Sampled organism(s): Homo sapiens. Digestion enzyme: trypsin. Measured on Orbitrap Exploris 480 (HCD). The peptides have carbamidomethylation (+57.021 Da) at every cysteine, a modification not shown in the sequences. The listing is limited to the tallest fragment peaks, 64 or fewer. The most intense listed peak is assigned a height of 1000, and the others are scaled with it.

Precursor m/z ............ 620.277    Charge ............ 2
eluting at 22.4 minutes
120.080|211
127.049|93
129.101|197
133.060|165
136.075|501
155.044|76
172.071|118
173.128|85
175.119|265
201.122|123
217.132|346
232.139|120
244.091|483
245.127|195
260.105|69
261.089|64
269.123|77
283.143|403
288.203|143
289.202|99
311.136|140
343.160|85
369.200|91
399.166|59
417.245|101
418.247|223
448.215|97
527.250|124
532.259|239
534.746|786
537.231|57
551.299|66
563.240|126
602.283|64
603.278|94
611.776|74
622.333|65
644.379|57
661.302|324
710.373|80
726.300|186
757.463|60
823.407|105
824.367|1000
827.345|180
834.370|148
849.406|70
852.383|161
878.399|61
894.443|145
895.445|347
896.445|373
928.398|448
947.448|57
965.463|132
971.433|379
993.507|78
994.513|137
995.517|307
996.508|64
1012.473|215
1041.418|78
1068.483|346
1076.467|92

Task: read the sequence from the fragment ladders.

The neutral mass calculated from the precursor m/z 620.277 and charge 2+ is 1238.539 Da.

y series, C-terminal end first, starting from the mass of water plus a proton (19.018):
y1 175.119: +156.101 = R
y3 369.200: +194.081 = tentatively G + H, order unknown
y4 532.259: +163.059 = Y
y5 661.302: +129.043 = E
y6 824.367: +163.065 = Y
y7 971.433: +147.066 = F
y8 1068.483: +97.050 = P
Delta (MH+ - last y): 171.06 = tentatively G + N, order unknown

b-ion series, N-terminus onward, starting at 1.007 (a proton):
b2 172.071: +171.064 = tentatively G + N, order unknown
b3 269.123: +97.052 = P

Putting the steps together: {171.064}PFYEY{194.081}R. This is not a full sequence.

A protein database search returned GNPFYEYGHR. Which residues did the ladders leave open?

171.064 = GN (calculated 171.064)
194.081 = GH (calculated 194.080)
The whole peptide comes to 1238.547 Da, against 1238.539 measured.

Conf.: 99%
Ion assignments:
* 120.080 = Imm-F
* 136.075 = Imm-Y
* 155.044 = b2-NH3
* 172.071 = b2
* 175.119 = y1
* 217.132 = internal-PF-CO
* 245.127 = internal-PF
* 269.123 = b3
* 283.143 = internal-FY-CO
* 311.136 = internal-FY
* 369.200 = y3
* 399.166 = b4-NH3
* 532.259 = y4
* 534.746 = y8++
* 537.231 = internal-PFYE
* 661.302 = y5
* 824.367 = y6
* 971.433 = y7
* 1068.483 = y8